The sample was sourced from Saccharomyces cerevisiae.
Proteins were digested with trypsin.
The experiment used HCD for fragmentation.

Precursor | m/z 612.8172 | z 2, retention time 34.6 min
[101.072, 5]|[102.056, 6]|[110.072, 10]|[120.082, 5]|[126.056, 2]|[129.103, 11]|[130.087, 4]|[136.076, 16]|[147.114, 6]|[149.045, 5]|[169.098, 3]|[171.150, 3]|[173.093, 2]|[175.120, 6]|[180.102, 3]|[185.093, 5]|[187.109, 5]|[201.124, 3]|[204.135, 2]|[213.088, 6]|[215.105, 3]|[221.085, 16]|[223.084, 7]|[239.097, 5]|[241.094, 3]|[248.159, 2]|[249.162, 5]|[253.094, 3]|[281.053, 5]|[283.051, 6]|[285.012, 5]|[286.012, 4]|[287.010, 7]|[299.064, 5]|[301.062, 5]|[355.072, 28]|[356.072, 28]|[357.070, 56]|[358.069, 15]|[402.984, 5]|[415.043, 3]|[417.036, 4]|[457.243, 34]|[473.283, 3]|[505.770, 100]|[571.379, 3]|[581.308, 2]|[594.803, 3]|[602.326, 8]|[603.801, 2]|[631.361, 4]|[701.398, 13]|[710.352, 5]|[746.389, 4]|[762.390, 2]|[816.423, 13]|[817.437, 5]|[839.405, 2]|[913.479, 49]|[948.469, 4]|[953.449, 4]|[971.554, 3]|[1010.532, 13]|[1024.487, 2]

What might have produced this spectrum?
#1 VDPPDVEQLGR, 0.99

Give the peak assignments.
101.07 [Imm-Q], 102.06 [Imm-E], 175.12 [y1], 185.09 [internal DP-CO], 187.11 [a2], 213.09 [internal DP], 215.11 [b2], 457.24 [y8²⁺], 473.28 [y4], 505.77 [y9²⁺], 602.33 [y5], 701.40 [y6], 816.42 [y7], 913.48 [y8], 1010.53 [y9]